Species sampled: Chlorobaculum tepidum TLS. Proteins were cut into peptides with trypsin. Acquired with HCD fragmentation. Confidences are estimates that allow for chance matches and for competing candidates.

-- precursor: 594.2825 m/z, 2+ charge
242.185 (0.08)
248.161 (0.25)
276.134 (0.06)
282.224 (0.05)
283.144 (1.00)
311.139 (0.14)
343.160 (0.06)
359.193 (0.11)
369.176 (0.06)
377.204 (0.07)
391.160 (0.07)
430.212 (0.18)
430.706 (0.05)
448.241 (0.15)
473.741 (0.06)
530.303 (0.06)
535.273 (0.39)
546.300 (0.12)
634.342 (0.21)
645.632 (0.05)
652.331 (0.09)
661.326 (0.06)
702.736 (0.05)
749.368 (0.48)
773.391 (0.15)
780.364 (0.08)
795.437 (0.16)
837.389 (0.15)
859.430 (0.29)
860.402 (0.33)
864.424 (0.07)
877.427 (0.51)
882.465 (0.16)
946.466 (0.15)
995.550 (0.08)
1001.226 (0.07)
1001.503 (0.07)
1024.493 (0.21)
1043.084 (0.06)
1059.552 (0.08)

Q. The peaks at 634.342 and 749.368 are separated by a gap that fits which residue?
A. The gap is 115.026, which matches aspartate (D), residue mass 115.027.

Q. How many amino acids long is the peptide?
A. It contains 10 residues.

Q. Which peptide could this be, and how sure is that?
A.
  YFQDVSAETK (99%)

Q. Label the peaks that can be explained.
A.
y2 248.16
int. FQ 276.13
a2 283.14
b2 311.14
int. QDV 343.16
y3-H2O 359.19
y3 377.20
int. FQD 391.16
y8-H2O++ 430.21
y8-NH3++ 430.71
y4 448.24
y5 535.27
y6 634.34
y7 749.37
y8-NH3 860.40
y8 877.43
y9 1024.49

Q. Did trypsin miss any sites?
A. The peptide contains none.

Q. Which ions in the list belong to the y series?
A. y2, y3, y4, y5, y6, y7, y8 and y9.

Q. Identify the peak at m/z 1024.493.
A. m/z 1024.493 is due to y9, that is, the last 9 residues (FQDVSAETK), charge 1+.